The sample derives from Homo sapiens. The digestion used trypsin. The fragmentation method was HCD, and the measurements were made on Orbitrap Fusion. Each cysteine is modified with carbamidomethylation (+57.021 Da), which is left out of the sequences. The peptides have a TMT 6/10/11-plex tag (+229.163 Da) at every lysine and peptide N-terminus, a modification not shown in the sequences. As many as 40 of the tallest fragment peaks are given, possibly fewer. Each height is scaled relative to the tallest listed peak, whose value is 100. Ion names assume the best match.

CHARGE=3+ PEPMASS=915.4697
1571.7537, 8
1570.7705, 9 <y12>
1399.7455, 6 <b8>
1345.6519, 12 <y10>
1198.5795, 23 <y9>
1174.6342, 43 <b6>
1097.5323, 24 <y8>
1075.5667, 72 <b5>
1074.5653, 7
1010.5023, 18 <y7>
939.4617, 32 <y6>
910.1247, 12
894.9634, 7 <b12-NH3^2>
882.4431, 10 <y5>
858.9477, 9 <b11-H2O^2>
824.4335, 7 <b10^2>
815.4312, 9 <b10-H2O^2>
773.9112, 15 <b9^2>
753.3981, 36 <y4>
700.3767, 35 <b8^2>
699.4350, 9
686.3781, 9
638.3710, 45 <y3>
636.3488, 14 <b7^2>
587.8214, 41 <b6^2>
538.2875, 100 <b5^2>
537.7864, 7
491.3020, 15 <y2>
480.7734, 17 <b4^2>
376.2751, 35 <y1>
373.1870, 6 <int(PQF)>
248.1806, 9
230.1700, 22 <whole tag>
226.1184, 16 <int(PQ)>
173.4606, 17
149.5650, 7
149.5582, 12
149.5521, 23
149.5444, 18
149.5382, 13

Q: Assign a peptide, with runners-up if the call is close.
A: EKEDDVPQFTSAGEN[Deamidated]FDK
Posterior probability: 98%

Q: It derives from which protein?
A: Cytosol aminopeptidase (LAP3, P28838), residues 44 to 61.

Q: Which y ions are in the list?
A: y1, y2, y3, y4, y5, y6, y7, y8, y9, y10 and y12.

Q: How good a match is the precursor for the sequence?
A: Error in ppm: +2.8 (calculated m/z 915.4672).